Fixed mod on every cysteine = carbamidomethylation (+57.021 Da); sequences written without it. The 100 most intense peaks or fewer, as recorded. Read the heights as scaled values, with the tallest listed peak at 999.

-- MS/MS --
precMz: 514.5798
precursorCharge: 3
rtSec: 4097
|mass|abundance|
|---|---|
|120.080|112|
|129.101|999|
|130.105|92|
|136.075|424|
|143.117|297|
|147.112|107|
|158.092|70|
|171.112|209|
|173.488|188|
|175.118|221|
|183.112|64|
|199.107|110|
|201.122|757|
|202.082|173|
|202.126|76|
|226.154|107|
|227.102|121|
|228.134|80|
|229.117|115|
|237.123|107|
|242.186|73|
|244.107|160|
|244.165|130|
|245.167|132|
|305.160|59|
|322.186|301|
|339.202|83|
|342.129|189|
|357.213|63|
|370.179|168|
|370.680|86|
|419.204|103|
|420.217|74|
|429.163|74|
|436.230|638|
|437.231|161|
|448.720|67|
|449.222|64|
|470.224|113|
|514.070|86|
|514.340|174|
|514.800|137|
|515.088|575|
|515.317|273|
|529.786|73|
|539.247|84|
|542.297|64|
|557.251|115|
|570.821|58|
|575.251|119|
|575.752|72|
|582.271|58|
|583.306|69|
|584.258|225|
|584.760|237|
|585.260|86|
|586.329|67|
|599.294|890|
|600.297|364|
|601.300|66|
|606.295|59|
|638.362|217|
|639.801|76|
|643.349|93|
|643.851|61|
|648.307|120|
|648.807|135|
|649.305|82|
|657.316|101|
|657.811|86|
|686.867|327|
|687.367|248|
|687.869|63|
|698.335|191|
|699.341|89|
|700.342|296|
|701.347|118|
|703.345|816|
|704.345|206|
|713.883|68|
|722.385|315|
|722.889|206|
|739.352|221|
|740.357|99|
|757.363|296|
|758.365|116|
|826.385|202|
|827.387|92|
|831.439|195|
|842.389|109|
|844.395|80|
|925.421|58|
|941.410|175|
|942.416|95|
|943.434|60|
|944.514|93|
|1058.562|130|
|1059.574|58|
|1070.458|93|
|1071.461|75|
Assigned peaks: 175.118 y1, 322.186 y2, 436.230 y3, 599.294 y4, 700.342 y5, 757.363 y6, 844.395 y7, 657.316 y11^2, 229.117 b2, 357.213 b3, 583.306 b5, 698.335 b6, 842.389 b8, 943.434 b9, 158.092 y1-NH3, 305.160 y2-NH3, 419.204 y3-NH3, 582.271 y4-NH3, 739.352 y6-H2O, 370.179 y6-H2O^2, 826.385 y7-H2O, 941.410 y8-H2O, 1070.458 y9-H2O, 584.258 y10-H2O^2, 648.307 y11-H2O^2, 339.202 b3-H2O, 925.421 b9-H2O, 201.122 a2, 199.107 PE-CO internal, 226.154 KP internal, 227.102 PE internal, 242.186 LK internal, 342.129 PED internal, 429.163 PEDS internal, 470.224 KPED internal, 120.080 imm. F, 136.075 imm. Y, 202.126 a2 iso1, 370.680 y6-H2O^2 iso1, 437.231 y3 iso1, 584.760 y10-H2O^2 iso1, 585.260 y10-H2O^2 iso2, 600.297 y4 iso1, 601.300 y4 iso2, 648.807 y11-H2O^2 iso1, 649.305 y11-H2O^2 iso2, 657.811 y11^2 iso1, 699.341 b6 iso1, 701.347 y5 iso1, 740.357 y6-H2O iso1, 758.365 y6 iso1, 827.387 y7-H2O iso1, 942.416 y8-H2O iso1, 1071.461 y9-H2O iso1
Peptide candidates: {"DLKPEDSGTYNFR": "99%"}
Modifications: none | Precursor error: +1.2 ppm | Share of listed intensity explained: 53% | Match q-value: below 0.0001 | Source protein: Sialoadhesin (Siglec1, Q62230) | Location: 104-116 | Neutral mass: 1540.718 Da | Order taken from the database: D1-L2, P4-E5

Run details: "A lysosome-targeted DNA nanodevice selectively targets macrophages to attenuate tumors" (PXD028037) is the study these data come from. Organism: Mus musculus. Proteins were subjected to digestion with trypsin. The peptide ions were fragmented by HCD; the mass spectrometer was Orbitrap Fusion Lumos.